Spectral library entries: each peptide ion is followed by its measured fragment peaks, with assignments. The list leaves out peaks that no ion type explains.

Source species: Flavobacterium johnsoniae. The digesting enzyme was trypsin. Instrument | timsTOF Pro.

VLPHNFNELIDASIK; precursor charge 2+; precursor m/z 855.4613
235.117[28] [internal PH]
418.268[50] [y4]
561.316[34] [b5]
589.318[15] [b10^2]
700.849[13] [y12^2]
716.861[13] [b13-18^2]
725.857[16] [b13^2]
739.318[22] [internal PHNFNE]
951.468[15] [b8]
1064.570[32] [b9]
1263.664[13] [y11]
1479.763[36] [y13-18]
1497.768[766] [y13]
1610.862[47] [y14]
1709.919[1000] [precursor]
Estimated probability: 0.99

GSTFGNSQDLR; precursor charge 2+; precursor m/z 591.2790
228.095[497] [b3-18]
288.201[541] [y2]
403.228[528] [y3]
531.292[340] [y4]
582.270[541] [precursor-18^2]
618.309[289] [y5]
732.372[440] [y6]
772.354[258] [y7-17]
789.386[1000] [y7]
918.431[277] [y8-18]
936.462[384] [y8]
Estimated probability: 0.99